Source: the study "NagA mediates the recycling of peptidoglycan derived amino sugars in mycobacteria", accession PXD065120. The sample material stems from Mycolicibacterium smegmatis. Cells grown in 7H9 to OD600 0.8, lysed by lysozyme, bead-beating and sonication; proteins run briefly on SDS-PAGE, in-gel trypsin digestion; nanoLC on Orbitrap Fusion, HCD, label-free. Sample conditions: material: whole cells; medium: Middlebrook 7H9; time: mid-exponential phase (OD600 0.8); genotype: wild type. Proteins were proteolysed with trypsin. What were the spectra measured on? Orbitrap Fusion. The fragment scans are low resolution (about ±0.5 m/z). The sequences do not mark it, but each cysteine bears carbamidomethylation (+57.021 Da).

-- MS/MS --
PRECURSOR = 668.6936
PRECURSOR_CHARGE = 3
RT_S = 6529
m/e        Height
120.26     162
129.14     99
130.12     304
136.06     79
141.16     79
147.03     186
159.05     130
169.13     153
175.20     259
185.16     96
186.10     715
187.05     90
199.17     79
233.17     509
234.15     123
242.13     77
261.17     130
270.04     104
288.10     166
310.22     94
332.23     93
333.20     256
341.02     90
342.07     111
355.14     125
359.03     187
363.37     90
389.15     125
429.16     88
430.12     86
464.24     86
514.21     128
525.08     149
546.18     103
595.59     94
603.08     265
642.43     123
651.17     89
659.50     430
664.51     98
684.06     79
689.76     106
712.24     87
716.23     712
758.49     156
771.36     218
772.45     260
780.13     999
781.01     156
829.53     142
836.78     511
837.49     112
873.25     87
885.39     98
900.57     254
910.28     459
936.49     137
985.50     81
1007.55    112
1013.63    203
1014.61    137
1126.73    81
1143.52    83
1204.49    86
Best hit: ANFLQLLTAVAETWRDR
Match confidence: 90%
Calculated mass: 2003.0589 Da | Precursor error: +0.1 ppm | Bond coverage: 6 of 16 | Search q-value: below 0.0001 | Protein match: Spermatogenesis-associated protein 20-like TRX domain-containing protein (MSMEI_5121, I7FJQ8) | Residues: 126-142 | Species: Mycolicibacterium smegmatis | Order not shown by the fragments: A1-N2, L4-Q5, T8-D16
Peak identities: 175.20 (y1); 1204.49 (y10); 603.08 (y10 2+); 659.50 (y11 2+); 716.23 (y12 2+); 836.78 (y14 2+); 910.28 (y15 2+); 186.10 (b2); 333.20 (b3); 169.13 (b2-NH3); 772.45 (a7); 429.16 (b4-NH3 or y3-NH3); 780.13 (y13 2+ or b14 2+); 120.26 (imm F); 159.05 (imm W)